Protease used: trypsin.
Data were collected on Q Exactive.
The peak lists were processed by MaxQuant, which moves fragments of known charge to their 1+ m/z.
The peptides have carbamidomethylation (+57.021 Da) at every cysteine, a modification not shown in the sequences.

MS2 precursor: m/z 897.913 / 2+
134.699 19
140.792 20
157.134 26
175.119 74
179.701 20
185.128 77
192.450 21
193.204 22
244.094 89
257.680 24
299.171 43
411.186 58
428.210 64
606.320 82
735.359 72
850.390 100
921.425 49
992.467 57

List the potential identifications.
LANELM(ox)DAAN(deam)ETGSSVR, secure

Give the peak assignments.
mz,ion
175.119,y1+
606.320,y6+
735.359,y7+
850.390,y8+
921.425,y9+
992.467,y10+
185.128,b2+
299.171,b3+
428.210,b4+
411.186,b4-NH3+
157.134,a2+
244.094,NE internal

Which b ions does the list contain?
b2, b3 and b4.

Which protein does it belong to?
Small ribosomal subunit protein uS7 (rpsG, Q31PV3), residues 120 to 136.

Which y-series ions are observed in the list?
y1, y6, y7, y8, y9 and y10.

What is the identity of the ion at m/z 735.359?
The peak at m/z 735.359 is assigned to y7+, which represents the last 7 residues (ETGSSVR), charge 1+.